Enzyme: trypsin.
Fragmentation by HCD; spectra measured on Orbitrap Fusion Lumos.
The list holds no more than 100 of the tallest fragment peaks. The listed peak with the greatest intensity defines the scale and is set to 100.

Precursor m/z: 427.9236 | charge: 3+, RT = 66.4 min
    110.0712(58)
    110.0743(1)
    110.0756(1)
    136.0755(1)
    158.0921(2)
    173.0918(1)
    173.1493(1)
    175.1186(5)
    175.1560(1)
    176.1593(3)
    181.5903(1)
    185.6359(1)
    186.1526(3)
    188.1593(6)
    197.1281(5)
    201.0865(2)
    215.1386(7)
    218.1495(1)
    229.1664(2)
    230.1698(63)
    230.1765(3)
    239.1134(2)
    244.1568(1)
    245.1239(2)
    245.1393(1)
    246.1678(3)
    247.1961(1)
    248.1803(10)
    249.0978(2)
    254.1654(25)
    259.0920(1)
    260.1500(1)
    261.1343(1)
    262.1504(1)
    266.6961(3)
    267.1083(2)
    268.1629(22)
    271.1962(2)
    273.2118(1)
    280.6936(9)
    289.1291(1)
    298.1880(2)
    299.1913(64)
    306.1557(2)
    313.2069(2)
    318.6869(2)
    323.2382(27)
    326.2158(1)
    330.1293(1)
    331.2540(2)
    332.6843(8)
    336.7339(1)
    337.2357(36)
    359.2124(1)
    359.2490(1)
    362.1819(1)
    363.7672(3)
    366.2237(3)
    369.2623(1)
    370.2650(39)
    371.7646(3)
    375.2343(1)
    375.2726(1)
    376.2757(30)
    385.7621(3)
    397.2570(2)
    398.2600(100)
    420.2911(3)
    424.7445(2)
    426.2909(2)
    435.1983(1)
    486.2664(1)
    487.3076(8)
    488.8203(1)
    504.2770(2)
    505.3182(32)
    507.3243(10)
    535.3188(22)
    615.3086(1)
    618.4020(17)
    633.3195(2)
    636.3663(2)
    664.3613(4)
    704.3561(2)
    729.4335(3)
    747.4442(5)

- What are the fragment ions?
  376.2757,y1
505.3182,y2
618.4020,y3
747.4442,y4
299.1913,b1
398.2600,b2
535.3188,b3
268.1629,b3++
664.3613,b4
332.6843,b4++
359.2490,y1-NH3
487.3076,y2-H2O
244.1568,y2-H2O++
729.4335,y4-H2O
271.1962,a1
370.2650,a2
507.3243,a3
636.3663,a4
239.1134,int HE-CO
249.0978,int HE-H2O
267.1083,int HE
110.0712,imm(H)
230.1698,tag ion

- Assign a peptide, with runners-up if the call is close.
  * [TMT6plex]-S[Dehydrated]VHELEK[TMT6plex] [90%]

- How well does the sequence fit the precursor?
  Theoretical m/z = 427.9238, thus error = -0.4 ppm.

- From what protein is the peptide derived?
  Myosin-9 (MYH9, A0A8D1E3F8), residues 1610 to 1616 (not unique: other genes encoding it, 13).

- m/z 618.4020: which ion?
  The peak at m/z 618.4020 comes from y3, that is, the last 3 residues (LEK), charge 1+.

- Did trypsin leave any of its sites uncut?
  Missed sites: 0.